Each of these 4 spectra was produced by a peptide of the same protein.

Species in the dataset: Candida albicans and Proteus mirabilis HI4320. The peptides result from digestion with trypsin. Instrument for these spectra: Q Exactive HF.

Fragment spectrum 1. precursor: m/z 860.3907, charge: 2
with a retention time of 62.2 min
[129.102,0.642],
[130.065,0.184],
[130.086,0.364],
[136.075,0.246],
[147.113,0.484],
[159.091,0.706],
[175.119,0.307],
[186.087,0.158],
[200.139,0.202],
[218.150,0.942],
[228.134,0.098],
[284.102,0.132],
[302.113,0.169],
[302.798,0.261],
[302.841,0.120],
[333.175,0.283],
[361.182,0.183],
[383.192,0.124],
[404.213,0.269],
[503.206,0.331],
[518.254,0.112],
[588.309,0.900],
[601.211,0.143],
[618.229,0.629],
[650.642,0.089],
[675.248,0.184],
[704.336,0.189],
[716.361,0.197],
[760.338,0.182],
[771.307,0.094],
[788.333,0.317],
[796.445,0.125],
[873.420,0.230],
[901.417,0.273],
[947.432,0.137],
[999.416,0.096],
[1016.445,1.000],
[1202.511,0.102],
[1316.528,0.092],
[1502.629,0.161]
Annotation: 147.113 is y1 +K | 218.150 is y2 +A | 333.175 is y3 +D | 404.213 is y4 +A | 518.254 is y5 +N | 704.336 is y6 +W | 503.206 is b4 | 618.229 is b5 +D | 675.248 is b6 +G | 788.333 is b7 +L | 901.417 is b8 +I | 1016.445 is b9 +D | 1202.511 is b10 +W | 1502.629 is b13 +NAD | 129.102 is y1-H2O | 130.086 is y1-NH3 | 200.139 is y2-H2O | 771.307 is b7-NH3 | 999.416 is b9-NH3 | 760.338 is a7 | 873.420 is a8 | 186.087 is internal NA | 302.113 is internal DW | 159.091 is imm(W)
Best candidate: RC[Carbamidomethyl]ADDGLIDWNADAK - 0.99

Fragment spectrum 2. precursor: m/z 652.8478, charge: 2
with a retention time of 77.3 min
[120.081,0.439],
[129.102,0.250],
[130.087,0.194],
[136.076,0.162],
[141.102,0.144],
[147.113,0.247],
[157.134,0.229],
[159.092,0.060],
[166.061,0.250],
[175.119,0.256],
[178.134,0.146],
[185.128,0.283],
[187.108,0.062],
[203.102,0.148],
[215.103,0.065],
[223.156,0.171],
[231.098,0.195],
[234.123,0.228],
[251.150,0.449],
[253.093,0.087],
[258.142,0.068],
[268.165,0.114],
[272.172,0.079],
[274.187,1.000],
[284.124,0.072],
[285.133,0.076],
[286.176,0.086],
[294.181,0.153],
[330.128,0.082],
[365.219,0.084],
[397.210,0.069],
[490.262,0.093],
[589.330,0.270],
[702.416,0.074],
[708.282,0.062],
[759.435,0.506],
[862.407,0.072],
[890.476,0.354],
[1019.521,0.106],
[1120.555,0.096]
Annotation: 175.119 is y1 +R | 274.187 is y2 +V | 490.262 is y4 +TD | 589.330 is y5 +V | 702.416 is y6 +I | 759.435 is y7 +G | 890.476 is y8 +M | 1019.521 is y9 +E | 185.128 is b2 +LA | 286.176 is b3 +T | 268.165 is b3-H2O | 397.210 is b4-H2O | 157.134 is a2 | 187.108 is internal DV-CO | 203.102 is internal TE-CO | 215.103 is internal DV | 231.098 is internal TE
Best candidate: LATEMGIVTDVR - 0.99

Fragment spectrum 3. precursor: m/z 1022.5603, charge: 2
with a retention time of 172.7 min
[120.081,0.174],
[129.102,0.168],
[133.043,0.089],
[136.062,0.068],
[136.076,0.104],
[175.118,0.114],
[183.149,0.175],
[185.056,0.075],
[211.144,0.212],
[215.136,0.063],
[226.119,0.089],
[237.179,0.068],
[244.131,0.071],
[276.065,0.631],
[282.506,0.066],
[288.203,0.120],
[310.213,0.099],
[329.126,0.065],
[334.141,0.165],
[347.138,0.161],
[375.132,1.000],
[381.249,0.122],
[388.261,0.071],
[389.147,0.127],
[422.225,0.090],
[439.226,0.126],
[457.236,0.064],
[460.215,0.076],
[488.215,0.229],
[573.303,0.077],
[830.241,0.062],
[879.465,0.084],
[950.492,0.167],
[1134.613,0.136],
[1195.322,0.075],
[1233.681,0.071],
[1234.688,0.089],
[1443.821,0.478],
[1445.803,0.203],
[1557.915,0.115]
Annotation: 175.118 is y1 +R | 439.226 is y3 +YT | 950.492 is y8 | 1134.613 is y10 +AI | 1233.681 is y11 +V | 1443.821 is y13 +PL | 276.065 is b2 +C[Carbamidomethyl]D | 375.132 is b3 +V | 488.215 is b4 +I | 133.043 is a1 | 347.138 is a3 | 183.149 is internal LP-CO | 211.144 is internal LP | 310.213 is internal PLV | 381.249 is internal PLVA | 136.076 is imm(Y) | 1234.688 is y11 iso1
Best candidate: C[Carbamidomethyl]DVILPLVAIATPIEYTR - 0.99

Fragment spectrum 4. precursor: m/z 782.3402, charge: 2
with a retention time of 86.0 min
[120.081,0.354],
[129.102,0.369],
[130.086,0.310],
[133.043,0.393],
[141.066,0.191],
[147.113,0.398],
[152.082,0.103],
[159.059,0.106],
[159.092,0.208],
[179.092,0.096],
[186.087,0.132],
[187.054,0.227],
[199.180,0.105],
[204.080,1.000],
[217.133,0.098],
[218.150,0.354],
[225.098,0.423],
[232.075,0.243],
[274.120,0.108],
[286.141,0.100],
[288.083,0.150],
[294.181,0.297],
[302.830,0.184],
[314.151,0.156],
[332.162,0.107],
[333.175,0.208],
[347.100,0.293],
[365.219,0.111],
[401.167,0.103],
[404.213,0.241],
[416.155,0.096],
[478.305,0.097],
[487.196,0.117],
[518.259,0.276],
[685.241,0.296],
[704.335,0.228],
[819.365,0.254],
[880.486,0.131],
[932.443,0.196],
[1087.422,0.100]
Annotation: 147.113 is y1 +K | 218.150 is y2 +A | 333.175 is y3 +D | 404.213 is y4 +A | 518.259 is y5 +N | 704.335 is y6 +W | 819.365 is y7 +D | 932.443 is y8 +I | 232.075 is b2 +C[Carbamidomethyl]A | 347.100 is b3 +D | 129.102 is y1-H2O | 130.086 is y1-NH3 | 133.043 is a1 | 204.080 is a2 | 186.087 is internal NA | 286.141 is internal DGL | 288.083 is internal DDG | 401.167 is internal DDGL | 416.155 is internal DWN | 487.196 is internal DWNA | 159.092 is imm(W)
Best candidate: C[Carbamidomethyl]ADDGLIDWNADAK - 0.99
Looks chimeric with: HSSDEEPFSALAFK, charge 2, m/z 782.87; its peaks: 225.098 is b2 | 294.181 is y2 | 365.219 is y3 | 478.305 is y4 | 685.241 is b6 | 880.486 is y8

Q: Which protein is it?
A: Bifunctional polymyxin resistance protein ArnA (arnA, B4ETL7, Proteus mirabilis).

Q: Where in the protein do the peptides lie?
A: RCADDGLIDWNADAK (201-215), CADDGLIDWNADAK (202-215), LATEMGIVTDVR (292-303), CDVILPLVAIATPIEYTR (383-400).

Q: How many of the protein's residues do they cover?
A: Coverage 7% (45/660 residues).